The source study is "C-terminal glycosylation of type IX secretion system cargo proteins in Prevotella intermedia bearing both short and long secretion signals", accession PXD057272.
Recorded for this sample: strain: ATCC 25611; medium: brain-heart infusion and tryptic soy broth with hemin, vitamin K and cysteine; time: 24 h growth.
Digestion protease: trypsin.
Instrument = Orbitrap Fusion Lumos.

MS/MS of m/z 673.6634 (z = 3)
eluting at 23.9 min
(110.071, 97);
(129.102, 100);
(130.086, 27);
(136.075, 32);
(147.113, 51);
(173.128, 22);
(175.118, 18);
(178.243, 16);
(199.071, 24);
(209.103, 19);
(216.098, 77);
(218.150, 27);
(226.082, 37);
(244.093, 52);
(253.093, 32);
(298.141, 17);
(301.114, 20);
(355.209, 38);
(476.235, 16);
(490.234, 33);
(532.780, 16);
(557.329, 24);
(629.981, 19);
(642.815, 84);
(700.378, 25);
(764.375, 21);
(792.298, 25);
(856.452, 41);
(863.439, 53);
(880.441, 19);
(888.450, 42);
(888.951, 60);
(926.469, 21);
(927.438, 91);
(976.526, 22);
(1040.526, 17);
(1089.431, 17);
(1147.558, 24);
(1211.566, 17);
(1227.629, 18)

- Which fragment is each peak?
  m/z 147.11: y1+
m/z 218.15: y2+
m/z 355.21: y3+
m/z 764.38: y6+
m/z 927.44: y7+
m/z 1040.53: y8+
m/z 888.45: y15++
m/z 244.09: b2+
m/z 301.11: b3+
m/z 490.23: b9++
m/z 129.10: y1-H2O+
m/z 130.09: y1-NH3+
m/z 700.38: y6-CH4SO+
m/z 863.44: y7-CH4SO+
m/z 976.53: y8-CH4SO+
m/z 1227.63: y10-CH4SO+
m/z 856.45: y15-CH4SO++
m/z 226.08: b2-H2O+
m/z 216.10: a2+
m/z 209.10: int HA
m/z 110.07: imm H
m/z 136.08: imm Y
m/z 888.95: y15++ isotope

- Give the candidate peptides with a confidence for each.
  NEGAEKVNHIYYM(ox)VHAK
Confidence: 99%

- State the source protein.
  ATP-dependent RNA helicase (CTI18_00110, A0A2G8I8J8), residues 211 to 227; number of other genes with the same peptide: 13.